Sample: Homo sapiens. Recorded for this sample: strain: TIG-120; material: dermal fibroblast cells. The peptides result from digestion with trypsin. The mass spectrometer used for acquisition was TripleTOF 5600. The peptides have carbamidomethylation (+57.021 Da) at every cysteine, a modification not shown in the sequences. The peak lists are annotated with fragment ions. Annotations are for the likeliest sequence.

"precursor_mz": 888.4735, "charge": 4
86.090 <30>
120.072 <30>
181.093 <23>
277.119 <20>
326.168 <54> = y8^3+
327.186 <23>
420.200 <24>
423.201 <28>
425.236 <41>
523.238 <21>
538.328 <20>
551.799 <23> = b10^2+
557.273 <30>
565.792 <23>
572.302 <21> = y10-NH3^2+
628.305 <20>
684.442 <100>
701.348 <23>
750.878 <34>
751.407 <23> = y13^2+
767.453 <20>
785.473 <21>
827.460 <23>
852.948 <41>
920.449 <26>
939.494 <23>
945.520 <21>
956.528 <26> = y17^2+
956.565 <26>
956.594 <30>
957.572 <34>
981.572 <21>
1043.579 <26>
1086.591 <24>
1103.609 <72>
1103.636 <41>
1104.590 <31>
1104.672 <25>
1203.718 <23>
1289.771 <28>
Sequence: (+42.01)-MKVTLSALDTSESSFTPLVVIELAQDVKEETK
Chance of being right: 50%
Next best: MK(+42.01)VTLSALDTSESSFTPLVVIELAQDVKEETK [5%]; MKVTLSALDTSESSFTPLVVIELAQDVKEETK(+42.01) [5%]
Same sequence; the site is what is uncertain.
Precursor neutral mass: 3549.865 Da